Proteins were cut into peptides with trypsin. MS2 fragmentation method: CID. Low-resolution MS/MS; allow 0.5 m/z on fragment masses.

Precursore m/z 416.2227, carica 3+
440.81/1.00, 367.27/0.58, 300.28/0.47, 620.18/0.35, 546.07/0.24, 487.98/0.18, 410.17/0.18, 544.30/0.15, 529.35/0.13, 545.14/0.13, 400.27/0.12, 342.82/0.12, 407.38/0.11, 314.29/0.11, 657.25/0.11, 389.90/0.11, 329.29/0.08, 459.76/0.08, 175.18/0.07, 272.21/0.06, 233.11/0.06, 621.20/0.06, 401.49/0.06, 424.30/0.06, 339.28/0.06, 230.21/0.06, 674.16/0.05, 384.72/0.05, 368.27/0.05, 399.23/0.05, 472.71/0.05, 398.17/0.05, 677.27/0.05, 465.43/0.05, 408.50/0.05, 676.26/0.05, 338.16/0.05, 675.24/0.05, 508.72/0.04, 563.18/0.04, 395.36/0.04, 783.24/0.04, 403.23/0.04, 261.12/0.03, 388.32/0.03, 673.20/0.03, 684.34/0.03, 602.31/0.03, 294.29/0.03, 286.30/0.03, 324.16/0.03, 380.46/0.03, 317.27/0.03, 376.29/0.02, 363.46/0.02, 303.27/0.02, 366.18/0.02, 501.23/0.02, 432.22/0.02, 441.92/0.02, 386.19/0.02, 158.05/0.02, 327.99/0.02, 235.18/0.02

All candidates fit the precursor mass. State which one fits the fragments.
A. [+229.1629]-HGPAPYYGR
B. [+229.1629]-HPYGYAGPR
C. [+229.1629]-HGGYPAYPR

Choice B ([+229.1629]-HPYGYAGPR). Count of matched b and y ions: 9 for A, 16 for B and 6 for C.

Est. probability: 99%
Fragment matches:
175.18 y1
272.21 y2
314.29 b3^2
329.29 y3
339.28 a1
342.82 b4^2
367.27 b1
368.27 b1 13C
400.27 y4
410.17 precursor-18^3
424.30 b5^2
440.81 y8^2
459.76 b6^2
620.18 y6
621.20 y6 13C
684.34 b4